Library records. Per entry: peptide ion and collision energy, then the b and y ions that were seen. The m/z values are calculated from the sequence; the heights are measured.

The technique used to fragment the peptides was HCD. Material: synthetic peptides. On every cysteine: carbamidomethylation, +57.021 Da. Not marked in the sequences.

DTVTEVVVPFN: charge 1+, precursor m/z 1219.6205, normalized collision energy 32
• pico 316.150 intens. 14 "b3"
• pico 377.182 intens. 38 "y3"
• pico 417.198 intens. 24 "b4"
• pico 476.250 intens. 15 "y4"
• pico 546.241 intens. 52 "b5"
• pico 645.309 intens. 100 "b6"
• pico 744.377 intens. 34 "b7"

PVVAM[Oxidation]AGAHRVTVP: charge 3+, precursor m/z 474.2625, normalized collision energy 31
• pico 116.071 intens. 100 "y1"
• pico 197.128 intens. 53 "b2"
• pico 215.139 intens. 8 "y2"
• pico 296.197 intens. 16 "b3"
• pico 354.711 intens. 2 "y6^2+"
• pico 367.234 intens. 12 "b4"
• pico 454.259 intens. 3 "y9^2+"
• pico 503.766 intens. 15 "b10^2+"
• pico 527.777 intens. 7 "y10^2+"
• pico 553.300 intens. 15 "b11^2+"
• pico 563.295 intens. 11 "y11^2+"
• pico 571.356 intens. 6 "y5"
• pico 585.307 intens. 3 "b6"
• pico 603.824 intens. 32 "b12^2+"
• pico 612.830 intens. 13 "y12^2+"
• pico 653.358 intens. 7 "b13^2+"
• pico 662.364 intens. 4 "y13^2+"
• pico 708.415 intens. 10 "y6"
• pico 779.452 intens. 4 "y7"
• pico 836.474 intens. 12 "y8"
• pico 907.511 intens. 12 "y9"

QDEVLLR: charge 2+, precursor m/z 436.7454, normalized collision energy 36
• pico 175.119 intens. 86 "y1"
• pico 244.093 intens. 4 "b2"
• pico 288.203 intens. 53 "y2"
• pico 373.135 intens. 3 "b3"
• pico 401.287 intens. 100 "y3"
• pico 500.355 intens. 52 "y4"
• pico 629.398 intens. 43 "y5"
• pico 744.425 intens. 24 "y6"

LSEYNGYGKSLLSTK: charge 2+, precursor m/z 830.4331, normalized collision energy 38
• pico 147.113 intens. 75 "y1"
• pico 201.123 intens. 70 "b2"
• pico 248.160 intens. 54 "y2"
• pico 330.166 intens. 24 "b3"
• pico 335.193 intens. 100 "y3"
• pico 448.277 intens. 32 "y4"
• pico 527.301 intens. 21 "y10^2+"
• pico 561.361 intens. 24 "y5"
• pico 648.393 intens. 63 "y6"
• pico 776.488 intens. 18 "y7"
• pico 833.509 intens. 70 "y8"
• pico 996.572 intens. 29 "y9"
• pico 1012.473 intens. 13 "b9"
• pico 1053.594 intens. 44 "y10"
• pico 1167.637 intens. 49 "y11"
• pico 1330.700 intens. 16 "y12"

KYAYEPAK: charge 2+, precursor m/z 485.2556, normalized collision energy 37
• pico 147.113 intens. 44 "y1"
• pico 218.150 intens. 21 "y2"
• pico 315.203 intens. 100 "y3"
• pico 444.245 intens. 6 "y4"
• pico 607.309 intens. 8 "y5"
• pico 655.309 intens. 15 "b5"
• pico 678.346 intens. 19 "y6"
• pico 823.398 intens. 6 "b7"
• pico 841.409 intens. 19 "y7"

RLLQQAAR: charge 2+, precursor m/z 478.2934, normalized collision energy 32
• pico 175.119 intens. 100 "y1"
• pico 246.156 intens. 5 "y2"
• pico 256.171 intens. 7 "b4^2+"
• pico 270.192 intens. 8 "b2"
• pico 317.193 intens. 7 "y3"
• pico 320.200 intens. 18 "b5^2+"
• pico 355.719 intens. 15 "b6^2+"
• pico 383.277 intens. 12 "b3"
• pico 445.252 intens. 8 "y4"
• pico 511.335 intens. 25 "b4"
• pico 573.310 intens. 17 "y5"
• pico 639.394 intens. 31 "b5"
• pico 686.394 intens. 42 "y6"
• pico 710.431 intens. 37 "b6"
• pico 781.468 intens. 69 "b7"
• pico 799.478 intens. 70 "y7"

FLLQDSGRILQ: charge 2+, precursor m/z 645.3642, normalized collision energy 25
• pico 260.160 intens. 30 "y2"
• pico 261.160 intens. 42 "b2"
• pico 373.245 intens. 12 "y3"
• pico 374.244 intens. 12 "b3"
• pico 458.746 intens. 7 "y8^2+"
• pico 459.246 intens. 23 "b8^2+"
• pico 502.302 intens. 7 "b4"
• pico 515.288 intens. 28 "y9^2+"
• pico 515.788 intens. 37 "b9^2+"
• pico 571.830 intens. 5 "y10^2+"
• pico 617.329 intens. 9 "b5"
• pico 673.399 intens. 14 "y6"
• pico 788.426 intens. 30 "y7"
• pico 916.485 intens. 35 "y8"
• pico 917.484 intens. 74 "b8"
• pico 1029.569 intens. 37 "y9"
• pico 1030.568 intens. 100 "b9"

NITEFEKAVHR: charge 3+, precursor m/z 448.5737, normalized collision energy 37
• pico 175.119 intens. 100 "y1"
• pico 228.134 intens. 6 "b2"
• pico 241.645 intens. 6 "y4^2+"
• pico 305.693 intens. 15 "y5^2+"
• pico 312.178 intens. 43 "y2"
• pico 370.214 intens. 7 "y6^2+"
• pico 411.246 intens. 45 "y3"
• pico 443.748 intens. 18 "y7^2+"
• pico 482.283 intens. 99 "y4"
• pico 558.793 intens. 27 "y9^2+"
• pico 610.378 intens. 69 "y5"
• pico 739.421 intens. 50 "y6"
• pico 886.489 intens. 62 "y7"
• pico 1015.532 intens. 6 "y8"